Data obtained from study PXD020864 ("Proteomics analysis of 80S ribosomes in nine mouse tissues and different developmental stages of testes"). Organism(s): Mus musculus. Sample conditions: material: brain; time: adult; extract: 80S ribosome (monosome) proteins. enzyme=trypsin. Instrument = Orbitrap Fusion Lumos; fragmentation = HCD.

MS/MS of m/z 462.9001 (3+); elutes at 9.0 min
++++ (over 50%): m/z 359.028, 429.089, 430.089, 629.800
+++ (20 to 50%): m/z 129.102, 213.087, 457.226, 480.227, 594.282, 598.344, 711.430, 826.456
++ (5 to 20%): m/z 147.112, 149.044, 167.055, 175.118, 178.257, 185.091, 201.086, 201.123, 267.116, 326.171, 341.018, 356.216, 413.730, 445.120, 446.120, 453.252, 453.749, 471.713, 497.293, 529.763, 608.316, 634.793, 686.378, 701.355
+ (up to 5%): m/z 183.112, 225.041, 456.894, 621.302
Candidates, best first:
#1 KAEVPC(+57.02)GAEGGRR (prob. 0.99)
Formula: C55H95N21O19S | Precursor error: -3.5 ppm | Share of listed intensity explained: 24% | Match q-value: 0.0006 | From protein: Coiled-coil domain-containing protein 177 (Ccdc177, Q3UHB8) | Organism: Mus musculus | Measured neutral mass: 1385.678 Da
Fragment matches: 175.118 (y1), 480.227 (y9(2+)), 529.763 (y10(2+)), 594.282 (y11(2+)), 629.800 (y12(2+)), 183.112 (b2-NH3), 456.894 (precursor-H2O(3+)), 457.226 (precursor-NH3(3+)), 326.171 (int(EVP))